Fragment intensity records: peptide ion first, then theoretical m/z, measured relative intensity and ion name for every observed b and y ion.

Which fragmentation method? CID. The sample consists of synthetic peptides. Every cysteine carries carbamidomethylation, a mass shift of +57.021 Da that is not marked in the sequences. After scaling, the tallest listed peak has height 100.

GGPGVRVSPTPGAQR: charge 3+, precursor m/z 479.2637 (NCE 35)
175.119 1 y1
187.611 1 y3²⁺
212.103 1 b3
216.122 1 y4²⁺
262.651 1 b6²⁺
264.648 100 y5²⁺
269.124 4 b4
303.178 1 y2
312.185 2 b7²⁺
315.172 1 y6²⁺
355.701 27 b8²⁺
363.698 16 y7²⁺
368.193 6 b5
374.215 4 y3
404.227 6 b9²⁺
431.236 23 y4
454.751 89 b10²⁺
503.277 4 b11²⁺
524.294 5 b6
528.289 82 y5
531.788 3 b12²⁺
534.799 11 y10²⁺
567.307 1 b13²⁺
584.333 9 y11²⁺
612.844 8 y12²⁺
623.362 5 b7
629.337 3 y6
631.336 2 b14²⁺
661.370 9 y13²⁺
710.394 27 b8
726.389 17 y7
807.447 1 b9
813.421 2 y8
908.495 30 b10
912.490 1 y9
1062.569 1 b12

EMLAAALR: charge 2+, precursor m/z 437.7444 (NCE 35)
175.119 14 y1
251.161 1 y5²⁺
261.090 8 b2
288.203 43 y2
307.703 18 y6²⁺
359.240 100 y3
373.223 1 y7²⁺
374.174 5 b3
430.277 83 y4
445.212 1 b4
501.314 39 y5
516.249 2 b5
587.286 1 b6
614.398 22 y6
700.370 1 b7
745.439 1 y7

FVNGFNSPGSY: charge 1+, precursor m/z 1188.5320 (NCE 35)
361.187 2 b3
418.208 3 b4
423.187 40 y4
510.219 14 y5
565.277 11 b5
624.262 18 y6
679.320 21 b6
766.352 100 b7
771.331 5 y7
828.352 17 y8
863.405 5 b8
920.426 9 b9
942.395 36 y9
1007.458 42 b10
1041.464 1 y10

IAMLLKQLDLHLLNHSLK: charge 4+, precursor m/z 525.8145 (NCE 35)
185.128 39 b2
200.115 1 y5³⁺
260.197 3 y2
275.504 1 y7³⁺
299.669 1 y5²⁺
316.169 15 b3
321.191 2 y8³⁺
335.720 3 b6²⁺
347.229 5 y3
356.211 2 y6²⁺
358.885 25 y9³⁺
397.228 2 y10³⁺
426.253 5 b11³⁺
429.253 15 b4
434.922 3 y11³⁺
456.291 5 b8²⁺
463.948 5 b12³⁺
477.609 11 y12³⁺
481.283 23 y8²⁺
484.288 4 y4
501.642 1 b13³⁺
513.804 29 b9²⁺
520.307 5 y13³⁺
537.825 100 y9²⁺
542.337 11 b5
570.346 1 b10²⁺
585.343 7 b15³⁺
598.331 14 y5
614.354 10 b16³⁺
638.876 7 b11²⁺
651.880 26 y11²⁺
652.048 26 b17³⁺
670.432 4 b6
695.418 7 b12²⁺
711.415 23 y6
715.909 34 y12²⁺
779.957 12 y13²⁺
798.491 6 b7
808.981 3 b14²⁺
824.499 16 y7
836.499 11 y14²⁺
893.041 4 y15²⁺
911.575 2 b8
921.027 3 b16²⁺
961.558 1 y8
1026.602 7 b9
1074.642 1 y9
1139.686 1 b10

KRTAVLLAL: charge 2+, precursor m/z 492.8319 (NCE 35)
203.139 13 y2
229.148 1 b4²⁺
278.682 1 b5²⁺
285.203 2 b2
316.223 3 y3
335.224 5 b6²⁺
386.251 1 b3
391.766 40 b7²⁺
427.285 100 b8²⁺
429.307 2 y4
457.288 2 b4
528.376 2 y5
556.357 11 b5
599.413 1 y6
669.441 22 b6
700.460 1 y7
782.525 29 b7
853.562 6 b8
856.561 1 y8

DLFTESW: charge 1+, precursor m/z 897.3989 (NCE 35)
292.129 5 y2
376.187 9 b3
421.172 4 y3
477.234 11 b4
522.219 16 y4
606.277 59 b5
669.288 20 y5
693.309 100 b6
782.372 1 y6

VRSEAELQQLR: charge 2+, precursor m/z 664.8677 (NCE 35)
256.177 16 b2
272.148 1 b5²⁺
288.203 7 y2
329.206 1 y5²⁺
336.669 1 b6²⁺
343.209 6 b3
393.211 5 b7²⁺
393.727 5 y6²⁺
416.262 11 y3
429.246 1 y7²⁺
457.241 4 b8²⁺
472.251 40 b4
521.270 5 b9²⁺
537.283 1 y9²⁺
543.289 15 b5
544.320 24 y4
577.812 5 b10²⁺
615.333 10 y10²⁺
657.404 100 y5
672.331 52 b6
785.415 32 b7
786.447 33 y6
857.484 81 y7
913.474 31 b8
986.527 18 y8
1041.532 31 b9
1073.559 92 y9
1154.616 37 b10

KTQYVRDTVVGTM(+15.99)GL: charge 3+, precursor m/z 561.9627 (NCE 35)
189.123 9 y2
230.150 1 b2
261.140 1 b4²⁺
336.159 5 y3
358.208 1 b3
388.724 1 b6²⁺
437.206 2 y4
446.238 1 b7²⁺
494.228 17 y5
496.762 3 b8²⁺
521.272 1 b4
546.296 17 b9²⁺
593.296 11 y6
595.830 31 b10²⁺
620.340 1 b5
624.341 6 b11²⁺
674.865 20 b12²⁺
692.365 1 y7
727.869 1 y13²⁺
748.382 64 b13²⁺
776.441 6 b6
776.893 100 b14²⁺
793.412 1 y8
891.468 1 b7
908.439 1 y9
992.516 1 b8
1064.541 1 y10
1091.584 1 b9
1190.653 1 b10